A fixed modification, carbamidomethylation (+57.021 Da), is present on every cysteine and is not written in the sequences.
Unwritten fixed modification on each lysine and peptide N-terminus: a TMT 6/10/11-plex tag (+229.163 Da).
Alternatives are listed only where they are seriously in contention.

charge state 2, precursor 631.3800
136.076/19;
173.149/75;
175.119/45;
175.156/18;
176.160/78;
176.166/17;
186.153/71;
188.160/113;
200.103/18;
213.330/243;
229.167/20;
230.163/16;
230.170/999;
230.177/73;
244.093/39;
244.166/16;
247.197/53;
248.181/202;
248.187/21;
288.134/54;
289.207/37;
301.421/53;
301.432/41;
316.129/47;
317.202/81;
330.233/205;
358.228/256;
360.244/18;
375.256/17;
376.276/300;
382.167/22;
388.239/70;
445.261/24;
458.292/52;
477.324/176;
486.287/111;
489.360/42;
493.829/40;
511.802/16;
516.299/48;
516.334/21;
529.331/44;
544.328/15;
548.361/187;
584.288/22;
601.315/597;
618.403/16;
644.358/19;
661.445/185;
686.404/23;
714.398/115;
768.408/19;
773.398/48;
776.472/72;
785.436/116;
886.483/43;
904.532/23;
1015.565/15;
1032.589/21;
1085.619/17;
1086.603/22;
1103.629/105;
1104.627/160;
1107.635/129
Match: QQDIATK, probability 99%
PTMs: only the fixed ones | Chemical formula: C49[13C]8H98N12[15N]2O17 | Calculated monoisotopic mass: 1260.7443 Da | Mass error: +0.9 ppm | Share of listed intensity explained: 60% | Bonds covered: 6 of 6 | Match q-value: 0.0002 | Protein match: RING finger protein 112 (Rnf112, Q96DY5) | Precursor neutral mass: 1260.745 Da
Explained peaks: tag ion (230.17), int QD (244.09), a1 (330.23), b1 (358.23), y1 (376.28), a2 (458.29), y2 (477.32), b2 (486.29), y3 (548.36), b3-NH3 (584.29), b3 (601.32), y4 (661.45), a4 (686.40), b4 (714.40), b5-NH3 (768.41), y5 (776.47), b5 (785.44), b6 (886.48), y6 (904.53)
Likely interfering peptide: QSAQELK [z=2] - b2 (445.26), y2 (489.36), b3 (516.30), y3 (618.40), b4 (644.36), b5 (773.40)

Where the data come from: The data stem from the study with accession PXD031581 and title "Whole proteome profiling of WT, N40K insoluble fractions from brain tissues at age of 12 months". Sample organism: Mus musculus. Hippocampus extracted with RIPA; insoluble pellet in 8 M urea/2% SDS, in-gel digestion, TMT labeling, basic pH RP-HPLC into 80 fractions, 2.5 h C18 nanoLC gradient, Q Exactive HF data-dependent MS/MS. Conditions of this sample: run type: fraction series; material: hippocampus; time: 12 months of age; extract: RIPA-insoluble fraction (8 M urea, 2% SDS); tmt mix: wild type and N40K transgenic; fraction: 36. Proteins were cut into peptides with trypsin. Fragmentation was carried out by HCD, with Q Exactive HF as the instrument.